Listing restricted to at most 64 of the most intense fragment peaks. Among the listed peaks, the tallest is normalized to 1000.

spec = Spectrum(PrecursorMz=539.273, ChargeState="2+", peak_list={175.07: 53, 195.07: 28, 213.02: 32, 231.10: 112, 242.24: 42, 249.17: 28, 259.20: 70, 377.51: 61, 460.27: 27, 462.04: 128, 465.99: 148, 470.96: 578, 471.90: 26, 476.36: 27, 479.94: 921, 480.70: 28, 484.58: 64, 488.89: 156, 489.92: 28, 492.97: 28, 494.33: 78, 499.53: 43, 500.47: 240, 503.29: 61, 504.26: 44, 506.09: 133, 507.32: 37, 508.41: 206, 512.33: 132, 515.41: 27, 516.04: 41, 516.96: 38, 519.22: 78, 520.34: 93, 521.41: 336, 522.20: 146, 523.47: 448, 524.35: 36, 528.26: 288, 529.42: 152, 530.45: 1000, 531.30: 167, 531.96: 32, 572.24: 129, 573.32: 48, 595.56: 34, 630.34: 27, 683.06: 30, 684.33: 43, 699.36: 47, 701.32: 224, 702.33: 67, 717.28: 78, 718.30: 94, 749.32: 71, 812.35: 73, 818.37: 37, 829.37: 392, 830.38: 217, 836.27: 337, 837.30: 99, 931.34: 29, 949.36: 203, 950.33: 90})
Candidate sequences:
* KLSGGEEKET (99%)
PTMs: none | Formula: C44H76N12O19 | Theoretical neutral mass: 1076.5350 Da | Bonds covered: 7 of 9 | Species: Bemisia tabaci
Ion assignments: 249.17 y2, 506.09 y4, 749.32 y7, 836.27 y8, 949.36 y9, 242.24 b2, 572.24 b6, 701.32 b7, 829.37 b8, 479.94 b9^2, 231.10 y2-18, 818.37 y8-18, 931.34 y9-18, 684.33 b7-17, 812.35 b8-17, 530.45 precursor-18^2, 573.32 b6 iso1, 702.33 b7 iso1, 830.38 b8 iso1, 837.30 y8 iso1, 950.33 y9 iso1

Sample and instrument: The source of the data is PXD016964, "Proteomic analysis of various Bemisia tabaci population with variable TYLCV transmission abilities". The biological material was derived from Bemisia tabaci. The sample: material: whole adult insects; medium: cotton seedlings. For digestion, trypsin was used. These spectra were measured on LTQ Orbitrap Velos. Fragments were measured at unit resolution, so match them within 0.5 m/z.